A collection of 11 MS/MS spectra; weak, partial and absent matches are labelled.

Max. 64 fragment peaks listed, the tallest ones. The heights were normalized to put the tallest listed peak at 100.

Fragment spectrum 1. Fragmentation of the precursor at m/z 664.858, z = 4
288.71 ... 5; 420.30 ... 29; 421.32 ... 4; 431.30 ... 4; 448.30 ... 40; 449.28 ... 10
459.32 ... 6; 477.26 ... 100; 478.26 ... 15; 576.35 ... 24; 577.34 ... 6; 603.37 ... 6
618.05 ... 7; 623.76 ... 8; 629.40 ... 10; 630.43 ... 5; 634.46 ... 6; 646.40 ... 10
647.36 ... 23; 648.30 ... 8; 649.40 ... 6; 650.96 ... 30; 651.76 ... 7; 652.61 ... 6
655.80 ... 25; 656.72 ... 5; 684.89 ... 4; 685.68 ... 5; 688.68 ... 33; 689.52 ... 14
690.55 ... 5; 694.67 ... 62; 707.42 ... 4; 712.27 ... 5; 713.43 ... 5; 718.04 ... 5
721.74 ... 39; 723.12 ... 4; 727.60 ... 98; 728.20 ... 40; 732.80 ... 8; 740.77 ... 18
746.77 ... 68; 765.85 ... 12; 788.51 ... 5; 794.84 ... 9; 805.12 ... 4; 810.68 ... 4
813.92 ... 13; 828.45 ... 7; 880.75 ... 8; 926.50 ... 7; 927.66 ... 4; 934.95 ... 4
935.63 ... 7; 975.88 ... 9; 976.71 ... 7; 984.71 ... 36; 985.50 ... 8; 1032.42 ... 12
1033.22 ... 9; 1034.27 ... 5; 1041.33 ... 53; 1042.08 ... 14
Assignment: QVLEDADLKKEEIDEIVLVGGSTR (almost certain)
Peak assignments: {"y4": 420.30, "y4 iso1": 421.32, "y5-H2O": 459.32, "y5": 477.26, "y5 iso1": 478.26, "y6": 576.35, "y6 iso1": 577.34, "y13 2+": 694.67, "b19 3+": 727.60, "b20 3+": 746.77, "b21 3+": 765.85, "y8": 788.51, "b22 3+": 794.84, "b14 2+": 813.92, "b17 2+": 984.71, "b18 2+": 1041.33}

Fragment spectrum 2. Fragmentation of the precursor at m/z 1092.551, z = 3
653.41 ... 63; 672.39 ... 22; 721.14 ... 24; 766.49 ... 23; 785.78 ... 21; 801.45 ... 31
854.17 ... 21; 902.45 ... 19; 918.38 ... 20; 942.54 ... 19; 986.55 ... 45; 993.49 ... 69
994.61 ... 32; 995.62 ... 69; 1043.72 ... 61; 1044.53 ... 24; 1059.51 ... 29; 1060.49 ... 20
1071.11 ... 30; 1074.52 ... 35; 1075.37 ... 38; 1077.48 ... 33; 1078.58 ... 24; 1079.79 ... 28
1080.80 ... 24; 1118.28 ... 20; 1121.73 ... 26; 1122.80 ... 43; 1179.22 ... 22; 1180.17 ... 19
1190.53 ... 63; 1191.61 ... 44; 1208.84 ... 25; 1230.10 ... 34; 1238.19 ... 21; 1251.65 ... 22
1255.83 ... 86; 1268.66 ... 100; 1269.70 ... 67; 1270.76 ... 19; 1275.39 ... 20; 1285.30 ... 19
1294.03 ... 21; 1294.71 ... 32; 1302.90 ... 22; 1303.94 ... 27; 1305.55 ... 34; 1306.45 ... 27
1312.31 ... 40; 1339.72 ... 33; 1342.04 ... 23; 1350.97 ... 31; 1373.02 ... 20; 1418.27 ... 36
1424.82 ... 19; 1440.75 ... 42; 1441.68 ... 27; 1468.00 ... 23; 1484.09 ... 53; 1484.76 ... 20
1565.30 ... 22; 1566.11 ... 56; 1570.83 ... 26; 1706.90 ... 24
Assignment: NNLSFIETSALDSTNVETAFQNILTEIYK (almost certain)
Peak assignments: {"y5": 653.41, "b6-NH3": 672.39, "y12 2+": 721.14, "y6": 766.49, "b16 2+": 854.17, "b8-NH3": 902.45, "b17 2+": 918.38, "y16 2+": 942.54, "y8": 993.49, "y8 iso1": 994.61, "b19-H2O 2+": 995.62, "y18 2+": 1043.72, "b10-H2O": 1059.51, "b10": 1077.48, "b10 iso1": 1078.58, "y9": 1121.73, "y21 2+": 1179.22, "b11": 1190.53, "b11 iso1": 1191.61, "y22 2+": 1230.10, "y10-NH3": 1251.65, "b23 2+": 1255.83, "y10": 1268.66, "y10 iso1": 1269.70, "y23-H2O 2+": 1285.30, "y23 2+": 1294.03, "b12": 1305.55, "b12 iso1": 1306.45, "b24 2+": 1312.31, "y11": 1339.72, "y24 2+": 1350.97, "b26-H2O 2+": 1418.27, "y12": 1440.75, "y12 iso1": 1441.68, "y26 2+": 1468.00, "b27 2+": 1484.09, "b28 2+": 1565.30, "b16": 1706.90}

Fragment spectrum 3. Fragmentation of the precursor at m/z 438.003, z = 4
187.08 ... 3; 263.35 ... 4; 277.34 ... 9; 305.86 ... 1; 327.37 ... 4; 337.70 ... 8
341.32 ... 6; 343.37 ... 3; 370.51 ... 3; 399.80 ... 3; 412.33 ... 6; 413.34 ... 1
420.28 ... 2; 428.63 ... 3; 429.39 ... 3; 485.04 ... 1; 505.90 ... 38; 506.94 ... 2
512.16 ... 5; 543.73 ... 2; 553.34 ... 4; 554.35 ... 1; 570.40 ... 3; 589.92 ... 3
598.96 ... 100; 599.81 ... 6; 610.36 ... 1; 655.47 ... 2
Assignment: IINVIGEPIDERGPVK (highly likely)
Peak assignments: {"b5 2+": 277.34, "y9 3+": 337.70, "b3": 341.32, "a4": 412.33, "y9 2+": 505.90, "b5": 553.34, "b5 iso1": 554.35, "y10 2+": 570.40, "y11 2+": 598.96}

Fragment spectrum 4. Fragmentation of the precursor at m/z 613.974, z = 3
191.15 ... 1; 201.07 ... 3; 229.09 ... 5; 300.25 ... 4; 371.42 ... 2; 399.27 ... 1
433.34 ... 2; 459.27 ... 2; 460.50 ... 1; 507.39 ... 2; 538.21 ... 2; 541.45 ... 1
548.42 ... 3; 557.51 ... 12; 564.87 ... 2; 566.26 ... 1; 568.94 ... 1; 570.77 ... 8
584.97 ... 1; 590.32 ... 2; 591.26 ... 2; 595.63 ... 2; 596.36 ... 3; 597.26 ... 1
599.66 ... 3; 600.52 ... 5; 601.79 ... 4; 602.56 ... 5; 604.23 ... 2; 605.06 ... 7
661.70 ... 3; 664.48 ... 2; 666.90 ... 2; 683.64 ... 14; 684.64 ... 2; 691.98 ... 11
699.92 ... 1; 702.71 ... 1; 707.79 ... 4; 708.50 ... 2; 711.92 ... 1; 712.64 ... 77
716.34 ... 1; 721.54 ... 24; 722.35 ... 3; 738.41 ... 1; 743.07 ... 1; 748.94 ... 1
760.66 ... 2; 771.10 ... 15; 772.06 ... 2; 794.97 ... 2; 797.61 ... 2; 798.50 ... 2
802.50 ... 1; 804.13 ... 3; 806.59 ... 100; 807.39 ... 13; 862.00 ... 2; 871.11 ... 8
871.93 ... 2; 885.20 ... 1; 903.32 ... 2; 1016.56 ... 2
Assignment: VEAVNQADAIIHDTESK (almost certain)
Peak assignments: {"a2": 201.07, "b2": 229.09, "b3": 300.25, "y9 2+": 507.39, "y15 3+": 538.21, "y11 2+": 600.52, "y12 2+": 664.48, "b7 or y13-H2O 2+": 712.64, "y13 2+": 721.54, "y14 2+": 771.10, "b15 2+": 804.13, "y15 2+": 806.59, "y16 2+": 871.11}

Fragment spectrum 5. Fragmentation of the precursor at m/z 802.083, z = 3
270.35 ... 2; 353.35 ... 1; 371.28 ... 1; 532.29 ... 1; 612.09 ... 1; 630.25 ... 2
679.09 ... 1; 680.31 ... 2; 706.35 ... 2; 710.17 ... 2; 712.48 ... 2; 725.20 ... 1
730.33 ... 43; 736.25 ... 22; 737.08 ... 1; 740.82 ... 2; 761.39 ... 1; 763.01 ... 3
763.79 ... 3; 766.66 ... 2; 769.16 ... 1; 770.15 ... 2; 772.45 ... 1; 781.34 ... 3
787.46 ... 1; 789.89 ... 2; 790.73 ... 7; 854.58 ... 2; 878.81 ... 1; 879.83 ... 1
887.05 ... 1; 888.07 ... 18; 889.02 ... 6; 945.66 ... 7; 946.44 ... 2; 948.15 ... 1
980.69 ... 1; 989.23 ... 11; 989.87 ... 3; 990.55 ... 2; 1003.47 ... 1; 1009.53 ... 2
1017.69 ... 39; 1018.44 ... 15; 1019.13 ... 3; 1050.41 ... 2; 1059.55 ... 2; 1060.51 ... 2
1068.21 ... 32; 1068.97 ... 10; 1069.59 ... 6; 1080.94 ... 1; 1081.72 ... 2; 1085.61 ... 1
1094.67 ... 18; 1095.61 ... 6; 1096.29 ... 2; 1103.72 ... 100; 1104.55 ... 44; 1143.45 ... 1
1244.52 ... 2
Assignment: VVATGSDPLNEEERNLLSVAYK (highly likely)
Peak assignments: {"y6": 680.31, "y19 3+": 712.48, "y20 3+": 736.25, "y15 2+": 888.07, "y16 2+": 945.66, "y17 2+": 989.23, "y18 2+": 1017.69, "y19 2+": 1068.21, "y20-H2O 2+": 1094.67, "y20 2+": 1103.72}

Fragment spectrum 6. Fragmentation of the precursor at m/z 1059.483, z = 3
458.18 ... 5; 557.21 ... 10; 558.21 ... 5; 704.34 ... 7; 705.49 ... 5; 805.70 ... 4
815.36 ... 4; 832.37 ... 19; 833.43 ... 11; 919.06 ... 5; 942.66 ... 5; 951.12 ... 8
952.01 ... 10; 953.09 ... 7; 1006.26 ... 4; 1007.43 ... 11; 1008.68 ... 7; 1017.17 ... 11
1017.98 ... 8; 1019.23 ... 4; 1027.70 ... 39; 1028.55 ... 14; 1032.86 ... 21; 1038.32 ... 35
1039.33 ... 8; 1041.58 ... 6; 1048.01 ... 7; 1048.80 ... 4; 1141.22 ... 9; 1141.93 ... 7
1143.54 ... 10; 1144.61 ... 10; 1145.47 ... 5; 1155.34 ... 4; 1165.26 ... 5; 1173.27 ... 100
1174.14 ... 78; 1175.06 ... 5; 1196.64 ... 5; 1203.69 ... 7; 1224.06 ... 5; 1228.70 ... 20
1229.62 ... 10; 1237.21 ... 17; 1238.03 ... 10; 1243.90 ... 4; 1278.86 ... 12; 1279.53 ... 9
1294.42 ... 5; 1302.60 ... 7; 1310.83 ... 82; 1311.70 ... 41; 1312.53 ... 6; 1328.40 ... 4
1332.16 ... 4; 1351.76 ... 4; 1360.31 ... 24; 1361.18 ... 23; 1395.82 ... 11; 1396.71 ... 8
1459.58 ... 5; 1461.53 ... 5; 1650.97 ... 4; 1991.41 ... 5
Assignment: C(cam)PEAVFQPSFLGMESSGIHETTYNSIM(ox)K (more likely than not) or C(cam)PEAVFQPSFLGM(ox)ESSGIHETTYNSIMK (less likely)
Peak assignments for the leading candidate: {"b4": 458.18, "b5": 557.21, "b5 iso1": 558.21, "b6": 704.34, "b7-NH3": 815.36, "b7": 832.37, "b7 iso1": 833.43, "y17 2+": 951.12, "y27 3+": 1006.26, "y18 2+": 1007.43, "b19 2+": 1038.32, "y21 2+": 1173.27, "b22 2+": 1203.69, "y22 2+": 1237.21, "y23 2+": 1310.83, "y24 2+": 1360.31, "y25 2+": 1395.82}

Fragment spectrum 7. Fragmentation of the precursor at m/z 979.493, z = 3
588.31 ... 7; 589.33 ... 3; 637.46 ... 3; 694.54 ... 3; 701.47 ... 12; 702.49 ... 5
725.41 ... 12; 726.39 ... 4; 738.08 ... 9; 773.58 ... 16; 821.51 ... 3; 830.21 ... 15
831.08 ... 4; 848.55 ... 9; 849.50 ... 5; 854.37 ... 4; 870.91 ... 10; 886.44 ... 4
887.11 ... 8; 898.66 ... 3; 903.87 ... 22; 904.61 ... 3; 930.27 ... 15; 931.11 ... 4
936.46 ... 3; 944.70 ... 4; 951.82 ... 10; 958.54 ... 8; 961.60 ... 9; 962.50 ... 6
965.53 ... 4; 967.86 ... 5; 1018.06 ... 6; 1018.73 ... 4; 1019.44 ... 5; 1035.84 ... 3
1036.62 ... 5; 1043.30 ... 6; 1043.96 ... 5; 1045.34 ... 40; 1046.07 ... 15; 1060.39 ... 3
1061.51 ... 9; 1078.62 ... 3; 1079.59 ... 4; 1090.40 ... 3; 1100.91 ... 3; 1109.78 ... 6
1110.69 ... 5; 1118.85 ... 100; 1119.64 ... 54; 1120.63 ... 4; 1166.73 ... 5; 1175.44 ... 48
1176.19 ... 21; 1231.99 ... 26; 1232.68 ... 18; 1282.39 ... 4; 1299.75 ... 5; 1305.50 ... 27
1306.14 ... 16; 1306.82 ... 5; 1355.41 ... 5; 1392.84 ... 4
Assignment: DLVM(ox)LLFETSLLASGFSLEEPGTHASR (almost certain)
Peak assignments: {"b5": 588.31, "y13 2+": 694.54, "b6": 701.47, "b6 iso1": 702.49, "y7": 725.41, "y7 iso1": 726.39, "y14 2+": 738.08, "y15 2+": 773.58, "y16 2+": 830.21, "b7": 848.55, "b7 iso1": 849.50, "y8": 854.37, "y24 3+": 870.91, "y25 3+": 903.87, "y18 2+": 930.27, "y9-H2O": 965.53, "y20 2+": 1045.34, "y10-NH3": 1079.59, "y21 2+": 1118.85, "y22 2+": 1175.44, "y23 2+": 1231.99, "y24 2+": 1305.50}

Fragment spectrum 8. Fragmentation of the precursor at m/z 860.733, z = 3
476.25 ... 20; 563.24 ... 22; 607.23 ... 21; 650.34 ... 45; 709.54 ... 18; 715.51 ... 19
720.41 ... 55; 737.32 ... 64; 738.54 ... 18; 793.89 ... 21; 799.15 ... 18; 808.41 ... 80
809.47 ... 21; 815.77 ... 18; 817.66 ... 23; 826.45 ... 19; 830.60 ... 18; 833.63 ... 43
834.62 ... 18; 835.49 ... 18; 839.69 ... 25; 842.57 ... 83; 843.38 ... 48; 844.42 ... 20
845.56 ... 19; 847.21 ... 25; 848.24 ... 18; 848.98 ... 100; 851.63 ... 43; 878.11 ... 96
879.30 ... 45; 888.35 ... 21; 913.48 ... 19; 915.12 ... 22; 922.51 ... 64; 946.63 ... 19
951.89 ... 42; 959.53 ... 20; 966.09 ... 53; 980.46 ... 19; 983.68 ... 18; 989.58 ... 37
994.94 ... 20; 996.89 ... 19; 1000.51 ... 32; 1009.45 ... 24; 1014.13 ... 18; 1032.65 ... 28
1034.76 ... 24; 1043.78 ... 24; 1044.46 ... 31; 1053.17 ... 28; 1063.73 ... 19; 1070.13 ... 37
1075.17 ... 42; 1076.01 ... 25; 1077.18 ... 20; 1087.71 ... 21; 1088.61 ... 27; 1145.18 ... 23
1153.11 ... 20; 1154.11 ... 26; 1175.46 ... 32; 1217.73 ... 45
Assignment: LC(cam)YVALDFEQEMTTAASSSSLEK (about even) or LC(cam)YVALDFETEMQTAASSSSLEK (less likely) or LC(cam)YIALDFESEMQTAASSSSLEK (less likely)
Peak assignments for the leading candidate: {"y4": 476.25, "y5": 563.24, "b5 or y12 2+": 607.23, "y6": 650.34, "b6": 720.41, "y7": 737.32, "y8": 808.41, "y8 iso1": 809.47, "b7": 835.49, "b14-H2O 2+": 842.57, "b14 2+": 851.63, "b15-H2O 2+": 878.11, "b16-H2O 2+": 913.48, "b16 2+": 922.51, "b17 2+": 966.09, "y10": 980.46, "b18-H2O 2+": 1000.51, "b18 2+": 1009.45, "b19 2+": 1053.17, "b21 2+": 1153.11, "y21 2+": 1154.11, "b22 2+": 1217.73}

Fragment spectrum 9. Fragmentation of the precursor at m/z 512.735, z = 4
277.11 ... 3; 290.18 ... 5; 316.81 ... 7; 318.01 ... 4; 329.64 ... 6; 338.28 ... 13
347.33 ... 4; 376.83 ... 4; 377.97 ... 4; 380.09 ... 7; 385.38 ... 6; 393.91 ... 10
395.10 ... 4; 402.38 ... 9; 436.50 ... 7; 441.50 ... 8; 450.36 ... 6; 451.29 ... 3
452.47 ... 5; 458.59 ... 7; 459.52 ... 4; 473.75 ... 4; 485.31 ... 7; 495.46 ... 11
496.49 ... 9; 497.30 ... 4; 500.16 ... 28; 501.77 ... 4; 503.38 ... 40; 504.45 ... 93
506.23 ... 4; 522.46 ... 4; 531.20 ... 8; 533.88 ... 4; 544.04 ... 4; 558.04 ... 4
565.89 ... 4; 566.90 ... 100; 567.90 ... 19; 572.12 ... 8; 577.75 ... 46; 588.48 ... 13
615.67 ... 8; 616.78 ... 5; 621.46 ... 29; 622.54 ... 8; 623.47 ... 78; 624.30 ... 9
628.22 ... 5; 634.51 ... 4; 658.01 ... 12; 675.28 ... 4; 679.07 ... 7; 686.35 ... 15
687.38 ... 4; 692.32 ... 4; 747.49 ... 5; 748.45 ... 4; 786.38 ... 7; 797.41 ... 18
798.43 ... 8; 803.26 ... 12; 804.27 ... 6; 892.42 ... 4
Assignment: WMDQNQLADKEEFEHK (almost certain)
Peak assignments: {"a2": 290.18, "b5 2+": 338.28, "b6 2+": 402.38, "y9 2+": 566.90, "y14 3+": 577.75, "y15 3+": 621.46, "y10 2+": 623.47, "b5": 675.28, "b6": 803.26, "b6 iso1": 804.27}

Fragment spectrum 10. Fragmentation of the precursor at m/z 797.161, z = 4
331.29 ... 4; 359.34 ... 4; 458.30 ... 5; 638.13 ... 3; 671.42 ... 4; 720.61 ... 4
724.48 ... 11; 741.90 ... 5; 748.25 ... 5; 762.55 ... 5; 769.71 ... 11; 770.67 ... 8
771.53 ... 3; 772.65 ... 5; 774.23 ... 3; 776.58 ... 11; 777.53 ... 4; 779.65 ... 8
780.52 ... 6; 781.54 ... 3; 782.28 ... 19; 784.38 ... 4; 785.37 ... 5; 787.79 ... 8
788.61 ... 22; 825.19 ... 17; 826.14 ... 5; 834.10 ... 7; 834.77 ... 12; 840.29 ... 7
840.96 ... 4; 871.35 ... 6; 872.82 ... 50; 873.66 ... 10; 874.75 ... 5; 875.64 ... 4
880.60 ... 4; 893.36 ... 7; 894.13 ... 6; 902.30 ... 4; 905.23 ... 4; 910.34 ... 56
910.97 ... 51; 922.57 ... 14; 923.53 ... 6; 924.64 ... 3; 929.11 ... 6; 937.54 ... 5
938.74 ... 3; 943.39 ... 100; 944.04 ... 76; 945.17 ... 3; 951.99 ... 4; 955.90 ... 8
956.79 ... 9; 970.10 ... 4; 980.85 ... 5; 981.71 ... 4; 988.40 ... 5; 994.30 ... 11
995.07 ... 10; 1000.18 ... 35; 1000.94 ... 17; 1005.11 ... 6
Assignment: TSGIVLDSGDGVSHIVPIYEGFAFPHAIMR (highly likely)
Protein match: Actin, cytoplasmic (CGI_10022732, K1RU04)
Peak assignments: {"b4": 359.34, "b5": 458.30, "y6": 724.48, "b16 2+": 769.71, "y13 2+": 776.58, "y14 2+": 825.19, "y7": 871.35, "y24 3+": 872.82, "y25 3+": 910.34, "y26 3+": 943.39}

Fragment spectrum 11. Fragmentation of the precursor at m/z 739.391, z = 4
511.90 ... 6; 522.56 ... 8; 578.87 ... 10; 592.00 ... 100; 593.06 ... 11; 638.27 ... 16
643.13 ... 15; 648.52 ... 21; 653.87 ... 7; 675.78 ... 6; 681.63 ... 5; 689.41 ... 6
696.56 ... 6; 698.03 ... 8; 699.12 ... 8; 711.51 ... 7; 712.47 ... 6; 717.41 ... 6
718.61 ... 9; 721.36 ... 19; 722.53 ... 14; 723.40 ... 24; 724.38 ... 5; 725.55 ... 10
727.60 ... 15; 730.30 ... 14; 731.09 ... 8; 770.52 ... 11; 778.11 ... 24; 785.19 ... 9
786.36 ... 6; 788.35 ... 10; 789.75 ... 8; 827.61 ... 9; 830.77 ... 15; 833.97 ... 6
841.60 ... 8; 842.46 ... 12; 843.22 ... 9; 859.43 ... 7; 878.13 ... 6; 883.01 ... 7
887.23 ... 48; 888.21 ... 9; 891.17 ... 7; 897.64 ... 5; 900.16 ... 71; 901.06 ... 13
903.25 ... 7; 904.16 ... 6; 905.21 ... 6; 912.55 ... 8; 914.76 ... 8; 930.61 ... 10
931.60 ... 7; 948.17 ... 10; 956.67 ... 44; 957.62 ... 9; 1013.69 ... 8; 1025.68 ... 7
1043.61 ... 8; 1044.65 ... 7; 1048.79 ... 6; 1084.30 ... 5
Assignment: VFDLLTVAAIIDEC(cam)VLC(cam)VHGGLSPDIK (almost certain)
Peak assignments: {"y11 2+": 592.00, "y17 3+": 638.27, "y12 2+": 648.52, "b6": 689.41, "y13 2+": 698.03, "b7-H2O": 770.52, "y14 2+": 778.11, "b7": 788.35, "y23 3+": 827.61, "b15 2+": 830.77, "y15 2+": 842.46, "b8": 859.43, "b16 2+": 887.23, "y16 2+": 900.16, "b9-H2O": 912.55, "b9": 930.61, "b9 iso1": 931.60, "y17 2+": 956.67, "b10-H2O": 1025.68, "b10": 1043.61, "b10 iso1": 1044.65}

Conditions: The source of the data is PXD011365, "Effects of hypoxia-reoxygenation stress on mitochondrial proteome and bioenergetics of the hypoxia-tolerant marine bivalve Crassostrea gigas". The sample material stems from Magallana gigas. The peptides come from proteins digested with trypsin. Fragment masses are of low resolution, good to about 0.5 m/z.